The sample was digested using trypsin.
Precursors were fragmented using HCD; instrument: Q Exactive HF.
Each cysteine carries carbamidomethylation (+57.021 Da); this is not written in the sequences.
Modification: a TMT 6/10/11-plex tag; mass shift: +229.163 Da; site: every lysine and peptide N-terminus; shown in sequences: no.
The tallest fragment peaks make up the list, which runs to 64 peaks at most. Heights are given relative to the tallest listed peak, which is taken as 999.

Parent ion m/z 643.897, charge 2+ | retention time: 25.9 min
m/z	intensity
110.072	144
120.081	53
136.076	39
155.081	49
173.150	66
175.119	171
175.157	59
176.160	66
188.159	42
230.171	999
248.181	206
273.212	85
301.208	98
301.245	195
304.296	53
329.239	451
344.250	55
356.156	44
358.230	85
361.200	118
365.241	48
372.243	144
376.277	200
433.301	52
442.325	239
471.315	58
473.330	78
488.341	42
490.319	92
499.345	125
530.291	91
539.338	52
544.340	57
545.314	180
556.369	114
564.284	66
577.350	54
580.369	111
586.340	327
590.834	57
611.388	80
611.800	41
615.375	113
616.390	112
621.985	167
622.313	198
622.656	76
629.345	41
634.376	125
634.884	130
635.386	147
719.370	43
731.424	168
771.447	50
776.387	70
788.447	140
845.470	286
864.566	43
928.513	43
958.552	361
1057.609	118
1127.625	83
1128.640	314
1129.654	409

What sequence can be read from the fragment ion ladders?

Precursor (2+) at m/z 643.897: neutral mass 1285.779 Da.

From the C-terminus, the y series, with water plus one proton (19.018) as its origin:
y1 376.277: +357.259 = K(+229.16)
y2 433.301: +57.024 = G
y3 490.319: +57.018 = G
y4 577.350: +87.031 = S
y5 634.376: +57.026 = G
y6 731.424: +97.048 = P
y7 788.447: +57.023 = G
y8 845.470: +57.023 = G
y9 958.552: +113.082 = L/I
From the last y ion up to MH+: 328.23 = V with the terminal +229.16

Stepping through the b ions from the N-terminus, beginning from a proton (1.007):
b1 329.239: +328.232 = V with the terminal +229.16
b2 442.325: +113.086 = L/I
b3 499.345: +57.020 = G
b4 556.369: +57.024 = G

Matched to VLGGPGSGGK, 1285.776 Da calc. Telling L from I takes more than these masses.

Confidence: 99%
Fragment assignments: tag ion = 230.171; b1 = 329.239; y9 = 958.552; y8 = 845.470; b2 = 442.325; y1 = 376.277; a1 = 301.245; y6 = 731.424; precursor-17(2+) = 635.386; y7 = 788.447; precursor-18(2+) = 634.884; b3 = 499.345; y5 = 634.376; b4 = 556.369; y3 = 490.319; y4 = 577.350; y2 = 433.301; int PGSGG = 356.156